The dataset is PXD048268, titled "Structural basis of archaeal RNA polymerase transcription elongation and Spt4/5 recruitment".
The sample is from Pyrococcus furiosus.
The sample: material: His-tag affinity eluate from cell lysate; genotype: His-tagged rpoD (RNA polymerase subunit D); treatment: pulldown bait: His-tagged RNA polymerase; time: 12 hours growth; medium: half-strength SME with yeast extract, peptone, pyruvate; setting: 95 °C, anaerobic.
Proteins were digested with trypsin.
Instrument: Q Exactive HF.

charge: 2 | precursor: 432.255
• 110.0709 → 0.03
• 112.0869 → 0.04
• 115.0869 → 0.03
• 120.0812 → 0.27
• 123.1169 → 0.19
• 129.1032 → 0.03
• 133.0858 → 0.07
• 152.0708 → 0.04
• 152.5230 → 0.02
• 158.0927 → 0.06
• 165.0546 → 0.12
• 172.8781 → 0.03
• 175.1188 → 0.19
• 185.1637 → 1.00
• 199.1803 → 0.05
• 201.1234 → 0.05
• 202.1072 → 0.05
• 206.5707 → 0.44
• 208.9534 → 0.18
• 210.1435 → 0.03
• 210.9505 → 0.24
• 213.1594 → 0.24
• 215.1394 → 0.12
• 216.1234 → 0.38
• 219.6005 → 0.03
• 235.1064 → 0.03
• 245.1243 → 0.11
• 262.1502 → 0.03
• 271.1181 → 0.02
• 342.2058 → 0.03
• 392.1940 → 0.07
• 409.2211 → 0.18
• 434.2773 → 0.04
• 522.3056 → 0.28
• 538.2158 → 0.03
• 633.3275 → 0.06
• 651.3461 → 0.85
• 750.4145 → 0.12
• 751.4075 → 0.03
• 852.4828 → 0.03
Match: LVEIFSR (0.99)
Mods: none | Molecular formula: C40H66N10O11 | Cleavages seen: 6 of 6 | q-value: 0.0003 | Residues the ladder does not order: none
Peaks accounted for:
* 112.0869 = imm R-NH3
* 120.0812 = imm F
* 158.0927 = y1-NH3
* 175.1188 = y1
* 185.1637 = a2
* 213.1594 = b2
* 235.1064 = internal FS
* 245.1243 = y2-NH3
* 262.1502 = y2
* 342.2058 = b3
* 392.1940 = y3-NH3
* 409.2211 = y3
* 522.3056 = y4
* 633.3275 = y5-H2O
* 651.3461 = y5
* 750.4145 = y6